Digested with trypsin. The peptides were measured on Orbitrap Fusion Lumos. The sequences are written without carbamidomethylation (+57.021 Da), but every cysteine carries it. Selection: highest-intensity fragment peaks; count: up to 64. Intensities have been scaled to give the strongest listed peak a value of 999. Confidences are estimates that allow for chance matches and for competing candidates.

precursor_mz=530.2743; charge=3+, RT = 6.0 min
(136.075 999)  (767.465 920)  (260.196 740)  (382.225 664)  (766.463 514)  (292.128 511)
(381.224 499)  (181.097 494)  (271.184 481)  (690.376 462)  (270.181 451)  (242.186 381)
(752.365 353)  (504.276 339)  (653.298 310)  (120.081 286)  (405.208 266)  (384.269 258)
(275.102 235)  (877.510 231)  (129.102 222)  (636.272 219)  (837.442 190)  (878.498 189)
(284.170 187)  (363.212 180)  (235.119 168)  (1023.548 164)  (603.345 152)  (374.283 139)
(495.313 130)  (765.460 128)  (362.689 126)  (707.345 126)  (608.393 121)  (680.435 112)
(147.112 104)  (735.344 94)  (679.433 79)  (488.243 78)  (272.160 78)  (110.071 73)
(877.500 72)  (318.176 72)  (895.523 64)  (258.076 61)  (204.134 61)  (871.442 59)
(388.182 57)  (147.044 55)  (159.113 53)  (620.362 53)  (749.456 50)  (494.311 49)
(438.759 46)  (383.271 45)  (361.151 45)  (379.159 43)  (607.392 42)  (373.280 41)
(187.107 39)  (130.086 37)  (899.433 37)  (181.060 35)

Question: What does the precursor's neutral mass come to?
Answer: 1587.801 Da, calculated as (m/z − 1.00728) × 3.

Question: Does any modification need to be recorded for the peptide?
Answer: No.

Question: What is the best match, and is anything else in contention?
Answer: KDHSGQVFSVVSNGK (prob. 99%)

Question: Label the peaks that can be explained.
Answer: {"y_1 +K": 147.112, "y_2 +G": 204.134, "y_3 +N": 318.176, "y_4 +S": 405.208, "y_5 +V": 504.276, "y_6 +V": 603.345, "y_7 +S": 690.376, "y_8 +F": 837.442, "b_6": 653.298, "b_7 +V": 752.365, "b_8 +F": 899.433, "y_1-H2O": 129.102, "y_1-NH3": 130.086, "y_2-NH3": 187.107, "y_4-NH3": 388.182, "b_6-NH3": 636.272, "b_7-NH3": 735.344, "a_8": 871.442, "Imm-H": 110.071, "Imm-F": 120.081}

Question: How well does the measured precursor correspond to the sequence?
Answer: The deviation from the calculated m/z of 530.2741 is +0.3 ppm.